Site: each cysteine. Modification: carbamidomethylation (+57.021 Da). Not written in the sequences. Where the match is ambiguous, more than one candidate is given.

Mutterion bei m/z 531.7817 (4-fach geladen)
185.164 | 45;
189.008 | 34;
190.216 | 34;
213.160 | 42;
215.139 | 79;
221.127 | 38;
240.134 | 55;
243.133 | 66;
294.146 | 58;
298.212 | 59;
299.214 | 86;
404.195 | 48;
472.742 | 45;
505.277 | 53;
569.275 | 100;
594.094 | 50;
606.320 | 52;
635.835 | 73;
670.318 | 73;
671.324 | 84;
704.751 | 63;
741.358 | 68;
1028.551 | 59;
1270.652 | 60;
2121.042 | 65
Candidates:
1) LEKPPKEGVYELATFQM(+15.99)K | 0.90
Modifications: oxidation on M17 | Mass error: +0.2 ppm | Bonds covered: 6 of 17
Fragment matches: 215.139 -> a2+; 243.133 -> b2+; 294.146 -> y2+; 404.195 -> y3-H2O+; 505.277 -> y4-CH4SO+; 569.275 -> y4+; 606.320 -> y5-CH4SO+; 635.835 -> b11++; 670.318 -> y5+; 741.358 -> y6+; 1270.652 -> b11+

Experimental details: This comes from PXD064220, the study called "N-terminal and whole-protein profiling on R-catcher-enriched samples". Sample species: Homo sapiens. Experimental condition: material: cell line lysate, R-catcher-enriched proteins; treatment: R-catcher pull-down (N-terminal arginylation binder); extract: whole-protein tryptic digest, high-pH RPLC fractionated; fraction: high-pH fraction 04. The protein sample was treated with trypsin for digestion. Run on Q Exactive, fragmented with HCD.